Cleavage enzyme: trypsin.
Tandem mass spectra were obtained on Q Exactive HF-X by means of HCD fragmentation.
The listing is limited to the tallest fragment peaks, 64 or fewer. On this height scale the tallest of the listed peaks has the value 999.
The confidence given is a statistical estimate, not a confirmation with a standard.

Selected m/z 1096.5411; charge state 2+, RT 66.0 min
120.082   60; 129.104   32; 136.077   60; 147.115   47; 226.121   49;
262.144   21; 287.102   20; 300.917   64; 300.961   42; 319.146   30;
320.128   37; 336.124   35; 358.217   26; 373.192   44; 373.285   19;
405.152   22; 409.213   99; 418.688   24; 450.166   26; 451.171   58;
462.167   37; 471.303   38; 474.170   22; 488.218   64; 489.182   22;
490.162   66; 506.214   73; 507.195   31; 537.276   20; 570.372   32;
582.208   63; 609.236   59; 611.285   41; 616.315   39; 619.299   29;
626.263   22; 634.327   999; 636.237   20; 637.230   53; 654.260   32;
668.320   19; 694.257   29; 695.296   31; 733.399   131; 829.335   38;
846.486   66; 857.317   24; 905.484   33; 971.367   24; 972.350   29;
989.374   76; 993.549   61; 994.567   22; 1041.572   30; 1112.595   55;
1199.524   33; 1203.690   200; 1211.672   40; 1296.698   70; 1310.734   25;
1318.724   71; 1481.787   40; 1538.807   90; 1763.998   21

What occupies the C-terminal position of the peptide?
Lysine, written K.

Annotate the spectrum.
| m/z | ion |
|---|---|
| 147.115 | y1 +K |
| 262.144 | y2 +D |
| 409.213 | y3 +F |
| 537.276 | y4 +Q |
| 634.327 | y5 +P |
| 733.399 | y6 +V |
| 846.486 | y7 +L |
| 993.549 | y8 +F |
| 1203.690 | y10 +PL |
| 1318.724 | y11 +D |
| 1481.787 | y12 +Y |
| 1538.807 | y13 +G |
| 336.124 | b3 +YGD |
| 450.166 | b4 +N |
| 507.195 | b5 +G |
| 654.260 | b6 +F |
| 989.374 | b9 +GYD |
| 1199.524 | b11 +PL |
| 129.104 | y1-H2O |
| 616.315 | y5-H2O |
| 489.182 | b5-H2O |
| 490.162 | b5-NH3 |
| 637.230 | b6-NH3 |
| 694.257 | b7-NH3 |
| 857.317 | b8-NH3 |
| 971.367 | b9-H2O |
| 972.350 | b9-NH3 |
| 626.263 | a6 |
| 226.121 | PQ internal |
| 287.102 | GDN internal |
| 319.146 | NGF internal |
| 358.217 | PLF internal |
| 373.192 | PQF internal |
| 471.303 | PLFL internal |
| 488.218 | PQFD internal |
| 570.372 | PLFLV internal |
| 120.082 | immonium F |
| 136.077 | immonium Y |

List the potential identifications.
YGDNGFGYDPLFLVPQFDK
Certainty: fairly confident
Alternative assignments: none

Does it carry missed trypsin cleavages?
No missed cleavages.